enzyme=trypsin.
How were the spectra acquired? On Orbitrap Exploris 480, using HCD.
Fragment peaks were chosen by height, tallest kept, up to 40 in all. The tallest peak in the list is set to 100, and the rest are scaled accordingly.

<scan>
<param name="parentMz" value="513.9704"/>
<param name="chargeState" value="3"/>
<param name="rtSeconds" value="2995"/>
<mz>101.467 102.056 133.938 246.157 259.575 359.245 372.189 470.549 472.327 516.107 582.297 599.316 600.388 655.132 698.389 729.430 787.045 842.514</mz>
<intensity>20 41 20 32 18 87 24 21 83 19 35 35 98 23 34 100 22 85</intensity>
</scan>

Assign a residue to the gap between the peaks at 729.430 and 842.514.
gap=113.084; residue=leucine or isoleucine (L/I); residue mass=113.084

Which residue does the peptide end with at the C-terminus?
R, arginine.

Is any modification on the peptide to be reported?
No, nothing to report.

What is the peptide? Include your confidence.
TGVNVGAVLEQIIAR
P(correct): 0.99
Lower-ranked matches: none

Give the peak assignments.
- 102.06: imm. E
- 246.16: y_2
- 359.25: y_3
- 372.19: b_4
- 472.33: y_4
- 582.30: b_7-NH3
- 599.32: b_7
- 600.39: y_5
- 698.39: b_8
- 729.43: y_6
- 842.51: y_7

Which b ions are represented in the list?
b4, b7 and b8.

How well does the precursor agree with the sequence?
We calculate m/z 513.9666, so the error is +7.3 ppm.

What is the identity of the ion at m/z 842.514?
The m/z 842.514 peak is y_7, meaning the last 7 residues (LEQIIAR), charge 1+.

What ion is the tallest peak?
m/z 729.430 corresponds to y_6, i.e. the last 6 residues (EQIIAR), charge 1+.